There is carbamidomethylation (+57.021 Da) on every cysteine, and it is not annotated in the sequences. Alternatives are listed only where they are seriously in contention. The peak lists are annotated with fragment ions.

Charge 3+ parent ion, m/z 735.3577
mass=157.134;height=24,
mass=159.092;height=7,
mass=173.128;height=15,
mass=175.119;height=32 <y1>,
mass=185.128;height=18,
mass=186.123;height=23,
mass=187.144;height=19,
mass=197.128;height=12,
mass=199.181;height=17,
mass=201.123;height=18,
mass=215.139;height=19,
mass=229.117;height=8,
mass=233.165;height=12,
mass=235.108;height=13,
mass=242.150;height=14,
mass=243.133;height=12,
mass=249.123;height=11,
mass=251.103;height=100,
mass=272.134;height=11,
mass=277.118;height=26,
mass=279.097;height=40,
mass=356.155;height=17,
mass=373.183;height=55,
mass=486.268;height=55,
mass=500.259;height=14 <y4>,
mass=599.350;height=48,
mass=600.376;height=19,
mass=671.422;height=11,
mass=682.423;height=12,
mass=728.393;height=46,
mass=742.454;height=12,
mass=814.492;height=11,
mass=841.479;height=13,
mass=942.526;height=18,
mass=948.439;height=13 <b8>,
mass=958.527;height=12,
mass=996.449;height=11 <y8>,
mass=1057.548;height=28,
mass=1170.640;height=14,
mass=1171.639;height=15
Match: [-17.0265]-QQILHSEEFLSFFDHSTR, 60%
Measured neutral mass: 2203.051 Da

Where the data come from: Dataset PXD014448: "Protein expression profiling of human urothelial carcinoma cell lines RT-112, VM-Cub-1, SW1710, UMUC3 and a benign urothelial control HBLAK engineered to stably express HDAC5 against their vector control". The sample analysed here came from Homo sapiens. The sample: strain: UM-UC-3; material: cultured cells; genotype: HDAC5 overexpression (lentiviral); health: urothelial carcinoma; medium: DMEM GlutaMAX with 10% fetal calf serum. The protease used was trypsin. Recorded with HCD fragmentation (instrument: Q Exactive).